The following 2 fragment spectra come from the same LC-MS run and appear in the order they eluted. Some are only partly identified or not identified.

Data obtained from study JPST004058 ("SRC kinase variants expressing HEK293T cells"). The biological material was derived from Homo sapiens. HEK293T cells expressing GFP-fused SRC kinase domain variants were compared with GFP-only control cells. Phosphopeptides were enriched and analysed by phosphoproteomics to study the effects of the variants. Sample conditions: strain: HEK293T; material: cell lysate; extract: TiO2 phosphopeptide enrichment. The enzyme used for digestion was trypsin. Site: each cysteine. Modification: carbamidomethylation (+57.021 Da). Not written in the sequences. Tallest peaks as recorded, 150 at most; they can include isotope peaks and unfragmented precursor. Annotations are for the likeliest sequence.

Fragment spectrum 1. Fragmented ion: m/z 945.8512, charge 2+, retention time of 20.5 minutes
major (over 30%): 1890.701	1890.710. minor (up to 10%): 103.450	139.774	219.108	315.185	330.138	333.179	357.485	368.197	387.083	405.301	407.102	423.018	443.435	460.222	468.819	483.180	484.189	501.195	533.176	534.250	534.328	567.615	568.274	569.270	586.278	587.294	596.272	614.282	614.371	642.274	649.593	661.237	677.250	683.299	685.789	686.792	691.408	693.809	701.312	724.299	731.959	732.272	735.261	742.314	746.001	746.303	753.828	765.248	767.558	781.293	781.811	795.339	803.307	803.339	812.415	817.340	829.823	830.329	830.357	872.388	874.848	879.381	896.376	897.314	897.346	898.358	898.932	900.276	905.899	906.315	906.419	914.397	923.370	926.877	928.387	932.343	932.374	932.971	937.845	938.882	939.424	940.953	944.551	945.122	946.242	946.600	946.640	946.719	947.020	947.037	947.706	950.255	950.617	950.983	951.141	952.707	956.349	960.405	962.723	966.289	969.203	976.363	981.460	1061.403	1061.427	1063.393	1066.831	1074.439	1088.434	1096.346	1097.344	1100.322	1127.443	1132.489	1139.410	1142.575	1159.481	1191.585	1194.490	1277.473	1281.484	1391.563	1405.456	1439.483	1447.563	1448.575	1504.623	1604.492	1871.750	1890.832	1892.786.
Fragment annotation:
407.102,b2
765.248,b5
976.363,b8
1439.483,b11
Best candidate: YY[Phospho]DSRPGGY[Phospho]GYGYGR
Match probability: 0.10
Could also be: YY[Phospho]DSRPGGYGY[Phospho]GYGR (confidence 0.05); YY[Phospho]DSRPGGYGYGY[Phospho]GR (confidence 0.05); YYDSRPGGY[Phospho]GY[Phospho]GYGR (confidence 0.05)
Measured neutral mass: 1889.688 Da

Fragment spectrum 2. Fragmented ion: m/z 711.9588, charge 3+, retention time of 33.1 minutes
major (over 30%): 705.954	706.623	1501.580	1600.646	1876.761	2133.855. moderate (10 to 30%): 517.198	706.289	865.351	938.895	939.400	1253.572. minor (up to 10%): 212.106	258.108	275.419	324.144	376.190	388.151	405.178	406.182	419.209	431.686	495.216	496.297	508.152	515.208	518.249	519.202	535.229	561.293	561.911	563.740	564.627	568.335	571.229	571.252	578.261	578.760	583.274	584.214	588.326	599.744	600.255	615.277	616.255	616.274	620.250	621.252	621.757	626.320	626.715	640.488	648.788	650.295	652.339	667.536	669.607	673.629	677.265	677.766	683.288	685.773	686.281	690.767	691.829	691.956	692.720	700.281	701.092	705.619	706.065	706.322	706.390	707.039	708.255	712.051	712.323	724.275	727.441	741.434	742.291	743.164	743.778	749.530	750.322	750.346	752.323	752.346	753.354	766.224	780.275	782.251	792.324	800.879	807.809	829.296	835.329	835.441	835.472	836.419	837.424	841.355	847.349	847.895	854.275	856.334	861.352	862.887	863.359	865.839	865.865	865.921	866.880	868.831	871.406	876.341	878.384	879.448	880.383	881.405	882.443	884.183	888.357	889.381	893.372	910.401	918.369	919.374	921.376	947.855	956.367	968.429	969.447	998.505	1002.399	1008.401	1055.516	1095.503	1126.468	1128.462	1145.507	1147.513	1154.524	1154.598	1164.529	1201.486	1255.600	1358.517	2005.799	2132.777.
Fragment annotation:
861.352,y7
918.369,y8
1126.468,y10
563.740,y10++
621.252,y11++
685.773,y12++
1501.580,y13
1600.646,y14
865.351,y15++
1876.761,y16
2005.799,y17
258.108,b2
405.178,b3
893.372,b7
1008.401,b8
742.291,y6-H2O
677.265,y12-NH3++
388.151,b3-NH3
517.198,b4-NH3
615.277,b5-H2O
876.341,b7-NH3
599.744,b10-H2O++
829.296,b14-NH3++
705.954,parent-H2O+++
2133.855,parent
376.190,internal-FEV
621.757,y11++ 13C
677.766,y12-NH3++ 13C
706.289,parent-H2O+++ 13C
706.623,parent-H2O+++ 13C2
919.374,y8 13C
Best candidate: QEFEVMEDHAGTY[Phospho]GLGDR
Match probability: 0.99
Calculated mass: 2132.8511 Da; Bonds covered: 10 of 17; Measured neutral mass: 2132.855 Da